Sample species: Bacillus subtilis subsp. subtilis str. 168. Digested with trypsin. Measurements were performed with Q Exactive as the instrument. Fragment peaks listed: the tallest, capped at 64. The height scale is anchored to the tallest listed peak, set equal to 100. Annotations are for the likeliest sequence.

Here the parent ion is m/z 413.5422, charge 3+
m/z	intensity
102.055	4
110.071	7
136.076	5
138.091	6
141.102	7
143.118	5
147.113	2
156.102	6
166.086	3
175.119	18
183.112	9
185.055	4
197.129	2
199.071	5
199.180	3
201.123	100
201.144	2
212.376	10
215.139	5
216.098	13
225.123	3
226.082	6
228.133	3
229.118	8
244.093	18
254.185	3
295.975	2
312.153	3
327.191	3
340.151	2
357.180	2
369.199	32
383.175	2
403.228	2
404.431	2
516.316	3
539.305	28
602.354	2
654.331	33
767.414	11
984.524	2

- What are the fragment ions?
  a_2 201.123 | y_6 654.331 | y_3 369.199 | y_5 539.305 | int(NE) 244.093 | y_1 175.119 | int(NE-CO) 216.098 | y_7 767.414 | b_2 229.118 | imm H 110.071 | int(NE-H2O) 226.082 | imm E 102.055 | int(LN) 228.133

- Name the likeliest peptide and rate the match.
  DLNEIDGIGHR
Confidence: near certain

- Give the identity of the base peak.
  m/z: 201.123 | Ion: a_2 | Description: the first 2 residues (DL), charge 1+, minus CO

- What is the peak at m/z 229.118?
  At m/z 229.118 the ion is b_2, which denotes the first 2 residues (DL), charge 1+.

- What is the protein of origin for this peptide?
  Acetate kinase (ackA, P37877), residues 79 to 89.

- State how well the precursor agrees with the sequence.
  The calculated m/z equals 413.5423; accordingly, the error equals -0.3 ppm.